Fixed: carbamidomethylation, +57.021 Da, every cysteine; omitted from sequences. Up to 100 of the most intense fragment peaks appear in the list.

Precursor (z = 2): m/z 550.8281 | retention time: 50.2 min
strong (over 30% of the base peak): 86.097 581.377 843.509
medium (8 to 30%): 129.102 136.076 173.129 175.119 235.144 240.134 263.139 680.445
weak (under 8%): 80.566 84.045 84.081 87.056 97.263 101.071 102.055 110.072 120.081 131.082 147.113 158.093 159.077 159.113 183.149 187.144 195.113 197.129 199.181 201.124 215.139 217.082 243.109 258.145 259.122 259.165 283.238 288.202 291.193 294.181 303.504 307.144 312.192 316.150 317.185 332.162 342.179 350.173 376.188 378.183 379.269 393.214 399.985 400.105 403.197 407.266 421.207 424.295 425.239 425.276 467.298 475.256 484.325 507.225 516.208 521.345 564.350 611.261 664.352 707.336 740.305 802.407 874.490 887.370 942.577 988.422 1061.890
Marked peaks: 581.377 y5, 843.509 y7, 86.097 imm L/I, 680.445 y6, 240.134 b3-H2O, 136.076 imm Y, 235.144 int(VY-CO), 175.119 y1, 263.139 int(VY), 564.350 y5-NH3, 258.145 b3, 484.325 y4, 421.207 b4, 294.181 int(VPP), 393.214 a4, 197.129 int(VP), 407.266 int(PPVL), 403.197 b4-H2O, 159.077 b2, 131.082 a2, 332.162 int(SVY-H2O), 350.173 int(SVY), 942.577 y8, 195.113 int(PP), 291.193 y5 2+, 288.202 y2, 158.093 y1-NH3, 467.298 y4-NH3
Putative peptide: ASVYVPPVLR, probability 99%
Mods: none
Theoretical neutral mass: 1099.6390 Da
Error: +2.4 ppm
Explained intensity: 72%
Backbone bonds with an ion: 7 of 9
Neutral mass: 1099.642 Da
Residues whose order the peaks leave open: A1-S2, P7-V8
Probable second peptide in the scan: VNQIGSLTESIEACK (3+), giving 147.113 y1, 307.144 y2, 342.179 b3, 378.183 y3, 507.225 y4, 707.336 y6

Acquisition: The origin of the sample is Schistosoma mansoni. Sample conditions: material: esophageal fragment; time: adult, 45 days after mouse infection. Digest: trypsin.